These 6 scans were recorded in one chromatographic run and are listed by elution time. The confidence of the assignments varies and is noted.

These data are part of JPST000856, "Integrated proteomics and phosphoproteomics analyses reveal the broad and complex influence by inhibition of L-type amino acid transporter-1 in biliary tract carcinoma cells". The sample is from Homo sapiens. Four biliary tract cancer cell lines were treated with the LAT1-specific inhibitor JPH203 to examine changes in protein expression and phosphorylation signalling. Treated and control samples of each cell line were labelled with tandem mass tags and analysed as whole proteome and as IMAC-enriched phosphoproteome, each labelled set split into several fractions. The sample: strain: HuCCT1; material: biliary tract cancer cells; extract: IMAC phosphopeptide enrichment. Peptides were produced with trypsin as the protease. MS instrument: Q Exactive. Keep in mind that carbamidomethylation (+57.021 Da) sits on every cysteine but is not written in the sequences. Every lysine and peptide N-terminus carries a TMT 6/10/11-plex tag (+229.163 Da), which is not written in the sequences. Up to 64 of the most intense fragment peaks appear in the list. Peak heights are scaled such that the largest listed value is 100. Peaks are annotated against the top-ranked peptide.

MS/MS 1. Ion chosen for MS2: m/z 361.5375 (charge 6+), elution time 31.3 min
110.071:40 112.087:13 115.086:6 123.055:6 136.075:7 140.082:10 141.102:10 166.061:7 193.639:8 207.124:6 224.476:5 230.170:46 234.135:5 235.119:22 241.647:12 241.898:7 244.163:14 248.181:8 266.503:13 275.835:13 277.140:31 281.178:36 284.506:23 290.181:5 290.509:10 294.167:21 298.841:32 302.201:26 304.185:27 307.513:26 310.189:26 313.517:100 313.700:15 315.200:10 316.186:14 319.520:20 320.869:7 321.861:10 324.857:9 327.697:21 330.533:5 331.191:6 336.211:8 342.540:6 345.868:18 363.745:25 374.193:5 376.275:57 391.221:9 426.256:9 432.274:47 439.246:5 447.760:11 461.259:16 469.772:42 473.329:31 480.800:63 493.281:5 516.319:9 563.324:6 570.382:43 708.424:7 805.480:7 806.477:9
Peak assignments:
m/z 376.275: y1 +K
m/z 473.329: y2 +P
m/z 570.382: y3 +P
m/z 363.745: y4^2 +R
m/z 432.274: y5^2 +H
m/z 480.800: y6^2 +P
m/z 320.869: y6^3
m/z 516.319: y7^2 +A
m/z 193.639: b1^2 +R
m/z 336.211: b3^2 +ER
m/z 224.476: b3^3
m/z 290.509: b5^3 +PT
m/z 327.697: b3-17^2
m/z 426.256: b5-18^2
m/z 469.772: b6-98^2
m/z 391.221: internal PHR
m/z 110.071: imm(H)
m/z 112.087: imm(R-17)
m/z 230.170: tag ion
Rank 1: RERPTS(+79.97)PAPHRPPK
Conf.: toss-up
Also possible: RERPT(+79.97)SPAPHRPPK [long shot]
Localization is not certain.
Protein match: NAD-dependent protein deacylase sirtuin-6 (SIRT6, Q8N6T7)
Position in protein: 333-346
Taxon: Homo sapiens

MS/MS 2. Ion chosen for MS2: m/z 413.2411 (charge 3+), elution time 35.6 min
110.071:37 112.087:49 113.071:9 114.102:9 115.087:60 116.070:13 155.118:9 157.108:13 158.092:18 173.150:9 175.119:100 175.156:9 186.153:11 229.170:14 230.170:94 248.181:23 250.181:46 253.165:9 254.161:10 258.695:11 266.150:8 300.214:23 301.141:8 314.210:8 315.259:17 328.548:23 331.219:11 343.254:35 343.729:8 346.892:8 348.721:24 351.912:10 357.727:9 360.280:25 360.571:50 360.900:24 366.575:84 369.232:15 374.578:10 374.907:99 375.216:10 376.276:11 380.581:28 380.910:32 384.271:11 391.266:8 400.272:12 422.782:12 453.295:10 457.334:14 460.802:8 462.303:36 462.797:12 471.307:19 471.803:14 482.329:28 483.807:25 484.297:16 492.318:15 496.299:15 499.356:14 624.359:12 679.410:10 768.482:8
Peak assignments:
m/z 175.119: y1 +R
m/z 331.219: y2 +R
m/z 343.254: b1 +L
m/z 499.356: b2 +R
m/z 250.181: b2^2
m/z 314.210: b3^2 +Q
m/z 157.108: y1-18
m/z 158.092: y1-17
m/z 482.329: b2-17
m/z 348.721: b4-98^2
m/z 315.259: a1
m/z 380.581: parent-98^3
m/z 112.087: imm(R-17)
m/z 230.170: tag ion
Rank 1: LRQS(+79.97)LRR
Conf.: near certain
Calculated monoisotopic mass: 1236.7019 Da
Bond coverage: 5 of 6

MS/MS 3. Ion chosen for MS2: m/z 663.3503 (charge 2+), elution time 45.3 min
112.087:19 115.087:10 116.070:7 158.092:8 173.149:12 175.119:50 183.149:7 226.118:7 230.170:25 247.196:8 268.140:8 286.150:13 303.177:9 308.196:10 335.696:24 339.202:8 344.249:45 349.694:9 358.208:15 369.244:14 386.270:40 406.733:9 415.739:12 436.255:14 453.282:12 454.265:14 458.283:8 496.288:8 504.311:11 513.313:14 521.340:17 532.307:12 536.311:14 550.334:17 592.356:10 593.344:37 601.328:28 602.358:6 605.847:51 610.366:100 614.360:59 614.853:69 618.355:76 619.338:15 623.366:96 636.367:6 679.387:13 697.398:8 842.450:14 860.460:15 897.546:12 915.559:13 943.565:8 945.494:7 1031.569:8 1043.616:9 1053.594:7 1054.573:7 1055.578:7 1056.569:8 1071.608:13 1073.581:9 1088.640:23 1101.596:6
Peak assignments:
m/z 175.119: y1 +R
m/z 303.177: y2 +Q
m/z 513.313: y4 +PI
m/z 610.366: y5 +P
m/z 386.270: b1 +R
m/z 158.092: y1-17
m/z 286.150: y2-17
m/z 496.288: y4-17
m/z 593.344: y5-17
m/z 679.387: y6-98
m/z 842.450: y7-98
m/z 532.307: b2-17
m/z 618.355: b3-98
m/z 358.208: b4-98^2
m/z 406.733: b5-98^2
m/z 1053.594: b7-98
m/z 521.340: a2
m/z 614.360: parent-98^2
m/z 308.196: internal PPI
m/z 339.202: internal PIQ
m/z 436.255: internal PPIQ
m/z 112.087: imm(R-17)
m/z 230.170: tag ion
Rank 1: RYS(+79.97)PPIQR
Conf.: near certain
Calculated monoisotopic mass: 1324.6856 Da
Bond coverage: 5 of 7
Protein match: Serine/arginine repetitive matrix protein 1 (SRRM1, Q8IYB3)
Position in protein: 595-602
Taxon: Homo sapiens

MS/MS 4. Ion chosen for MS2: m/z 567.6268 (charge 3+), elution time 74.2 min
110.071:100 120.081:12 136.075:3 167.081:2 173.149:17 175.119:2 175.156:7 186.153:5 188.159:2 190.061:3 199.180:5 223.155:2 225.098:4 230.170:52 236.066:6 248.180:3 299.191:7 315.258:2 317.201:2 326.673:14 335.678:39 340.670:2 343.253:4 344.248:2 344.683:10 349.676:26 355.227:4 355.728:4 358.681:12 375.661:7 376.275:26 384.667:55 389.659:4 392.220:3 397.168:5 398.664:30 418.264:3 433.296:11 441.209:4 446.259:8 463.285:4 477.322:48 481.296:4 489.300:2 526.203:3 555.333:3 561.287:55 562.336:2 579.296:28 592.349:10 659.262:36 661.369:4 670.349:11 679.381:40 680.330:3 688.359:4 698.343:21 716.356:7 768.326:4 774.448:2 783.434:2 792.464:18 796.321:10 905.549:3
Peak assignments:
m/z 376.275: y1 +K
m/z 477.322: y2 +T
m/z 592.349: y3 +D
m/z 679.381: y4 +S
m/z 792.464: y5 +I
m/z 905.549: y6 +L
m/z 397.168: b1 +S(+79.97)
m/z 659.262: b3 +FD
m/z 796.321: b4 +H
m/z 398.664: b4^2
m/z 661.369: y4-18
m/z 774.448: y5-18
m/z 446.259: b2-98
m/z 561.287: b3-98
m/z 698.343: b4-98
m/z 349.676: b4-98^2
m/z 389.659: b4-18^2
m/z 768.326: a4
m/z 110.071: imm(H)
m/z 120.081: imm(F)
m/z 230.170: tag ion
Rank 1: S(+79.97)FDHLISDTK
Conf.: near certain
Calculated monoisotopic mass: 1699.8588 Da
Bond coverage: 8 of 9
Protein match: Neurofibromin (NF1, P21359)
Position in protein: 2543-2552
Taxon: Homo sapiens

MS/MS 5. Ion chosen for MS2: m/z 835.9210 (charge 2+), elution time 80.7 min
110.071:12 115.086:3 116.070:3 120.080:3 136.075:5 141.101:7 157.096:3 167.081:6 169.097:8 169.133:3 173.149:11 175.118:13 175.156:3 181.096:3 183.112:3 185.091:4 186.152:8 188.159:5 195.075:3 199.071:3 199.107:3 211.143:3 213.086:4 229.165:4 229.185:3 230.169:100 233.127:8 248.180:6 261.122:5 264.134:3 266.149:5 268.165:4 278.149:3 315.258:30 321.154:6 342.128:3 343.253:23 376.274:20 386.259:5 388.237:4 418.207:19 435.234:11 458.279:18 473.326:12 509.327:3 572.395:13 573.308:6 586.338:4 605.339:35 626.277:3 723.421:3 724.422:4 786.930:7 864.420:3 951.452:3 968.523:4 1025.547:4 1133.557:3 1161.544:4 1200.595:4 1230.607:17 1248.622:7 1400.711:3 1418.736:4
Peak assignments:
m/z 175.118: y1 +R
m/z 435.234: y3 +PY
m/z 605.339: y5 +GI
m/z 864.420: y8 +GSD
m/z 951.452: y9 +S
m/z 343.253: b1 +L
m/z 321.154: y2-17
m/z 418.207: y3-17
m/z 1133.557: y11-98
m/z 1230.607: y12-98
m/z 509.327: b3-98
m/z 968.523: b8-98
m/z 1025.547: b9-98
m/z 315.258: a1
m/z 786.930: parent-98^2
m/z 268.165: internal GIP
m/z 136.075: imm(Y)
m/z 230.169: tag ion
Rank 1: LPS(+79.97)LSGSDGIPYR
Conf.: very likely
Calculated monoisotopic mass: 1669.8279 Da
Bond coverage: 6 of 12
Protein match: Ephrin type-A receptor 1 (EPHA1, P21709)
Position in protein: 904-916
Taxon: Homo sapiens

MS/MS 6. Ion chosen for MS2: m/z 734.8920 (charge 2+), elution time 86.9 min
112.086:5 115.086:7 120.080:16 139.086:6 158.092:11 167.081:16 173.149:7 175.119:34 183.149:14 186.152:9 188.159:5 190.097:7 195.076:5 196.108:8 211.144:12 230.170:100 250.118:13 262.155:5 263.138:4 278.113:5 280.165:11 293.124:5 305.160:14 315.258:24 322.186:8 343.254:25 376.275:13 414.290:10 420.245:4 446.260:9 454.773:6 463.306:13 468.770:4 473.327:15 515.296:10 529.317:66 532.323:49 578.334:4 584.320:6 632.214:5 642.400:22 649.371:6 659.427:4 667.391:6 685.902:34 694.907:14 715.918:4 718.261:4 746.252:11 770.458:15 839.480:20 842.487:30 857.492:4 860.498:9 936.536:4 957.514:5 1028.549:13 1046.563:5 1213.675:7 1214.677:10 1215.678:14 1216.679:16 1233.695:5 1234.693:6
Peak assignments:
m/z 175.119: y1 +R
m/z 322.186: y2 +F
m/z 532.323: y4 +PL
m/z 343.254: b1 +I
m/z 414.290: b2 +A
m/z 529.317: b3 +D
m/z 642.400: b4 +L
m/z 770.458: b5 +Q
m/z 158.092: y1-17
m/z 305.160: y2-17
m/z 515.296: y4-17
m/z 842.487: y7-98
m/z 957.514: y8-98
m/z 1028.549: y9-98
m/z 839.480: b6-98
m/z 936.536: b7-98
m/z 315.258: a1
m/z 685.902: parent-98^2
m/z 183.149: internal PL-28
m/z 211.144: internal PL
m/z 112.086: imm(R-17)
m/z 120.080: imm(F)
m/z 230.170: tag ion
Rank 1: IADLQS(+79.97)PLFR
Conf.: near certain
Calculated monoisotopic mass: 1467.7690 Da
Bond coverage: 8 of 9
Protein match: Sacsin (SACS, Q9NZJ4)
Position in protein: 1774-1783
Taxon: Homo sapiens